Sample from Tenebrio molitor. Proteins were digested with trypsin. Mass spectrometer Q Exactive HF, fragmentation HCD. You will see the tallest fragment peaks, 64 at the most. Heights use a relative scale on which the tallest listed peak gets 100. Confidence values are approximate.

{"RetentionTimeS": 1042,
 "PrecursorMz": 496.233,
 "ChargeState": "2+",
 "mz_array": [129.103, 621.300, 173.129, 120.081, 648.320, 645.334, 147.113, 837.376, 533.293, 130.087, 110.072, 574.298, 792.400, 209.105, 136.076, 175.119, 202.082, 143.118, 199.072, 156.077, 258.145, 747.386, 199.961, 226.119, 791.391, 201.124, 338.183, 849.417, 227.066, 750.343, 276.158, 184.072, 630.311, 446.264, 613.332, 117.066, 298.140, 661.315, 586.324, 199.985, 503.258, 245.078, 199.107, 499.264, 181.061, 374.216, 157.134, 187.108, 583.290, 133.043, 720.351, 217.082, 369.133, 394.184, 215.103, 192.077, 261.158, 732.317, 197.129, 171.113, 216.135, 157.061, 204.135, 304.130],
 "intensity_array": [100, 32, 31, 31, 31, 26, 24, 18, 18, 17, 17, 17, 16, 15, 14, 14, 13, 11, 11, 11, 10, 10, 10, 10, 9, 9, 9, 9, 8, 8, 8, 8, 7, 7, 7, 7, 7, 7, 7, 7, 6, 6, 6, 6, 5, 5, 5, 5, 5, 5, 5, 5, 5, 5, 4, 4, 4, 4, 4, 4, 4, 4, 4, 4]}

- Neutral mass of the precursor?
  A neutral mass of 990.451 Da follows from (m/z − 1.00728) × 2.

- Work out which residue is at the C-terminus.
  It is lysine (K).

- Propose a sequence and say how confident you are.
  - EDVDSGLEK, 0.99

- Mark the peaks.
  y1-H2O 129.103
y1-NH3 130.087
y1 147.113
a2 217.082
b2-H2O 227.066
b2 245.078
y2-H2O 258.145
y2 276.158
y4 446.264
y5 533.293
y6-H2O 630.311
y6 648.320
y7 747.386

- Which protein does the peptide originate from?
  Uncharacterized protein (GEV33_008136, A0A8J6LB50), residues 128 to 136; number of other genes with the same peptide: 2.

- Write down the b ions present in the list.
  b2.